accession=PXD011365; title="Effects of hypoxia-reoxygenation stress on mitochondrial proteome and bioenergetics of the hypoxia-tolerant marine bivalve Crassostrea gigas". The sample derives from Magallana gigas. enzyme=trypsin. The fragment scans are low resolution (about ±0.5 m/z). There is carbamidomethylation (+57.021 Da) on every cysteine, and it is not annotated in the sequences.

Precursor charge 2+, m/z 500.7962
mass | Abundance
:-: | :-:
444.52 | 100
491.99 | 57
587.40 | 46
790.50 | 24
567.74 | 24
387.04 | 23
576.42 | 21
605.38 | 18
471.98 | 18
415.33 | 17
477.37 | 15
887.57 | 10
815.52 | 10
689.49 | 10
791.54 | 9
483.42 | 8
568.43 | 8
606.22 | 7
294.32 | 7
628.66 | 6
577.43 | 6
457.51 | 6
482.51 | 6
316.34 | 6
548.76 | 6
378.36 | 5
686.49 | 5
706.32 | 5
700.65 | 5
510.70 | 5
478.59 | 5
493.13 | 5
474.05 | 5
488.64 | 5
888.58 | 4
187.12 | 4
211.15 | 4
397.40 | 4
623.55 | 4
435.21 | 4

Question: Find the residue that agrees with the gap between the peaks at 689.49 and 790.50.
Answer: That is a gap of 101.01, so it matches threonine (T) (residue mass 101.05).

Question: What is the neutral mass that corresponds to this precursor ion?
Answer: It comes to 999.578 Da, via (m/z − 1.00728) × 2.

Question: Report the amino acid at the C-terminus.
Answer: The residue is lysine (K).

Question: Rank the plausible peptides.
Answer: IPTLVVACK [very strong, 99%]

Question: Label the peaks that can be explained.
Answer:
* 378.36 = y3
* 477.37 = y4
* 576.42 = y5
* 689.49 = y6
* 790.50 = y7
* 887.57 = y8
* 444.52 = y8++
* 211.15 = b2
* 623.55 = b6
* 387.04 = y7-H2O++
* 294.32 = b3-H2O
* 605.38 = b6-H2O
* 397.40 = a4
* 491.99 = precursor-H2O++
* 577.43 = y5 iso1
* 606.22 = b6-H2O iso1
* 791.54 = y7 iso1
* 888.58 = y8 iso1

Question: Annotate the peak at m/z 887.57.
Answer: It is y8 at m/z 887.57: the last 8 residues (PTLVVACK), charge 1+.